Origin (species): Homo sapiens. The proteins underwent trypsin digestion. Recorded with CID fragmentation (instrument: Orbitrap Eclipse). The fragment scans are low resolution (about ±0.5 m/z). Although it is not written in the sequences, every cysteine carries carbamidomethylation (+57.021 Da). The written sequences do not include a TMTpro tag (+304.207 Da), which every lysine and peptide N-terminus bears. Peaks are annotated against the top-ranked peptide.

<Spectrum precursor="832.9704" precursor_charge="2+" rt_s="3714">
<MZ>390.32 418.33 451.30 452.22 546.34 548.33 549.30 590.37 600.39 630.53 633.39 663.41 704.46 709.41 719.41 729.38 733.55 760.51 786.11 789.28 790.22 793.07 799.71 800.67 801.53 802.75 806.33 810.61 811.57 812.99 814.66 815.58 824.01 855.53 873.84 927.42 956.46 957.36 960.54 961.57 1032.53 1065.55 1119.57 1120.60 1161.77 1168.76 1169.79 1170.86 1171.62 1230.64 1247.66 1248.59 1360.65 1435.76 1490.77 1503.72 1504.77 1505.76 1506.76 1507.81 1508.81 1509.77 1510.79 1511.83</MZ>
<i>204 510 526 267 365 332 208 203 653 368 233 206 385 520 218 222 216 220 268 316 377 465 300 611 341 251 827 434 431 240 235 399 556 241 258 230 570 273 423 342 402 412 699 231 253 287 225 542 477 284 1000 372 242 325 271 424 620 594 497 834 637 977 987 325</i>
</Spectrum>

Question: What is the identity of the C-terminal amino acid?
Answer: Arginine, symbol R.

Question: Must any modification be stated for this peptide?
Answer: Nope.

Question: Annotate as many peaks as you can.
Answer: 600.39 [y6]; 729.38 [y7]; 961.57 [y9]; 1032.53 [y10]; 1119.57 [y11]; 1247.66 [y12]; 418.33 [b1]; 546.34 [b2]; 633.39 [b3]; 704.46 [b4]; 1065.55 [b7]; 1490.77 [b12]; 1230.64 [y12-NH3]; 1360.65 [b11-NH3]; 390.32 [a1]; 824.01 [prec-H2O 2+]; 1120.60 [y11 13C]; 1248.59 [y12 13C]

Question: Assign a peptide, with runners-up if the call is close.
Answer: {"LQSAMTEGGVVLR": "99%"}

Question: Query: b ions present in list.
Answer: b1, b2, b3, b4, b7 and b12.